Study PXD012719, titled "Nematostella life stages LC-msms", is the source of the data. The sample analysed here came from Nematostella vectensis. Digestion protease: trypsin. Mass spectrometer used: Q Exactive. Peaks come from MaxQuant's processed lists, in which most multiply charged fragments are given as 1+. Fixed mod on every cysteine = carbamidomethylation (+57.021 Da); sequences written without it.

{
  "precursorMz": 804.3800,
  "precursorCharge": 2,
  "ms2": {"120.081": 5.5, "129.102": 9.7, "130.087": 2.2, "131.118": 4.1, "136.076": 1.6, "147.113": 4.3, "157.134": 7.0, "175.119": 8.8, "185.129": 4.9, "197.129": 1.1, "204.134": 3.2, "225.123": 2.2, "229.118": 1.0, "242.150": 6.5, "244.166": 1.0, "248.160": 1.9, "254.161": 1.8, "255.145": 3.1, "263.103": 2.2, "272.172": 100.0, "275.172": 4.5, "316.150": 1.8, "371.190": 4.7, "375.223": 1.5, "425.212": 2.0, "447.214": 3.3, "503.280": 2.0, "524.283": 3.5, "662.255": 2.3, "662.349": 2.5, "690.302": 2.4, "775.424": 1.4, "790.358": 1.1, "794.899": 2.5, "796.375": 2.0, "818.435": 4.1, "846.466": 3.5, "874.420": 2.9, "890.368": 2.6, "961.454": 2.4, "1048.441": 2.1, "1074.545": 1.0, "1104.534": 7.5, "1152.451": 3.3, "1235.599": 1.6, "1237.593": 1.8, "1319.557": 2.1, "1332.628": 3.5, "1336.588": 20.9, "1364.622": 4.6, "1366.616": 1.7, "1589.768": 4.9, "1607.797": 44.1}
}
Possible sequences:
1. AIFDLDDKSESDPR	highly likely, 90%
Chemical formula: C68H106N18O27
Mass error: -1.3 ppm
Protein: Succinate--CoA ligase [GDP-forming] subunit beta, mitochondrial (NEMVEDRAFT_v1g163681, A7RX31)
Residues: 276-289
Protein's organism: Nematostella vectensis
Residues whose order the peaks leave open: A1-I2, F3-L5, S9-D12
Marked peaks: y1 = 175.119; y2 = 272.172; y6 = 690.302; y9 = 1048.441; b2 = 185.129; b7 = 790.358; b12 = 1336.588; y2-H2O = 254.161; y2-NH3 = 255.145; b12-NH3 = 1319.557; a2 = 157.134; int(DL) = 229.118; int(FD) = 263.103; immonium F = 120.081